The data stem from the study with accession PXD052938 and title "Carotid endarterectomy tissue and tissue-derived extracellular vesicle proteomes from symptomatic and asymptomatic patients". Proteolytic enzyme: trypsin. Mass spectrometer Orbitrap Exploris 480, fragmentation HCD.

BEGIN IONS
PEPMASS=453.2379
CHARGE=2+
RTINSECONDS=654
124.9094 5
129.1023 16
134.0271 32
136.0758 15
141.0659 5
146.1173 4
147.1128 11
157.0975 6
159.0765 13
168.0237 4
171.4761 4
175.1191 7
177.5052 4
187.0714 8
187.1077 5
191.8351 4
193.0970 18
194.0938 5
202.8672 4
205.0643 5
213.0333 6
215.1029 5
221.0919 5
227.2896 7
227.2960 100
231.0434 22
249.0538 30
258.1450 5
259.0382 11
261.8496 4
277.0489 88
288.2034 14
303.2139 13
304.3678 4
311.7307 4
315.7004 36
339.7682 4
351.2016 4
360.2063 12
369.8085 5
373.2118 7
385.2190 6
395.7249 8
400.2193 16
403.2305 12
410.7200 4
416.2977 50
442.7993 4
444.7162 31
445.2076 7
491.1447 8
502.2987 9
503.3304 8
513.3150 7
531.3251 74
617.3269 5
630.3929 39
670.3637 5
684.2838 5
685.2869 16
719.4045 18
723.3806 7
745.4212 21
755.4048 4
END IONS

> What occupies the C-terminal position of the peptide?
That is lysine (K).

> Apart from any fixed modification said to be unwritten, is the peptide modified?
No modification to report.

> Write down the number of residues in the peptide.
8 residues.

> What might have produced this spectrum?
DASESLRK (98%)

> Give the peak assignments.
416.2977: y3
719.4045: y6
129.1023: y1-H2O
159.0765: a2
303.2139: y2
360.2063: y6++
147.1128: y1
503.3304: y4
187.0714: b2
395.7249: y7++
351.2016: y6-H2O++

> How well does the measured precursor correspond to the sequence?
The expected m/z is 453.2380, making the error -0.2 ppm.